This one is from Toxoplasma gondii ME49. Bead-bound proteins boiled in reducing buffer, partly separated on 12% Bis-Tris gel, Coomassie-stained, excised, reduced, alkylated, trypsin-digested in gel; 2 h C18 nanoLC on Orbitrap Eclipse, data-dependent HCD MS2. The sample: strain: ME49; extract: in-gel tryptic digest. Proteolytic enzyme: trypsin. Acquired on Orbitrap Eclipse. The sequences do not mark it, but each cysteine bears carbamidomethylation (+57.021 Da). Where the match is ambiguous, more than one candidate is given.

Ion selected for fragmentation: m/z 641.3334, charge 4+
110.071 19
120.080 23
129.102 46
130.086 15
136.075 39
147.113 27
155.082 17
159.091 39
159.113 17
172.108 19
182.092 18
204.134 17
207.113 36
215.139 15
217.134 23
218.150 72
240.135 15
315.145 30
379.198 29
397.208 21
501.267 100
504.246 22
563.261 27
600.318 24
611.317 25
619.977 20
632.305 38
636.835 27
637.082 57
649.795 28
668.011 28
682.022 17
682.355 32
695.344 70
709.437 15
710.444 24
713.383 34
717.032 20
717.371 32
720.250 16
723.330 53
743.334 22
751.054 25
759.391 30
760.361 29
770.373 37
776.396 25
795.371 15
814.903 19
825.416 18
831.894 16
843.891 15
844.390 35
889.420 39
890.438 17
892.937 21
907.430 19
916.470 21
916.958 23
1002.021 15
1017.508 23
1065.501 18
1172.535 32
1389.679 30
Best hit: QALTFGIWQKPNIGTHGPDPADAK - good, 90%
Monoisotopic mass: 2561.3027 Da
Matched intensity: 53%
Bond coverage: 11 of 23
Species: Toxoplasma gondii
Measured neutral mass: 2561.304 Da
Order taken from the database: Q1-T4, G6-I7, W8-Q9, P11-I13, G14-T15, G17-D19, P20-D22
What each peak is: 110.07 = imm. H, 120.08 = imm. F, 129.10 = y1-H2O, 130.09 = y1-NH3, 147.11 = y1, 155.08 = int GP, 159.09 = imm. W, 172.11 = a2, 182.09 = b2-H2O, 215.14 = int LT, 218.15 = y2, 315.15 = int WQ, 397.21 = b4-NH3, 501.27 = y5, 600.32 = b6-H2O, 611.32 = y17+++, 636.84 = precursor-H2O++++, 637.08 = precursor-NH3++++, 668.01 = y19+++, 695.34 = y14++, 717.03 = y20+++, 717.37 = y20+++ iso1, 759.39 = y15++, 770.37 = y8, 814.90 = y16-NH3++, 889.42 = y9-H2O, 907.43 = y9, 916.47 = y17++, 1065.50 = y11, 1389.68 = y14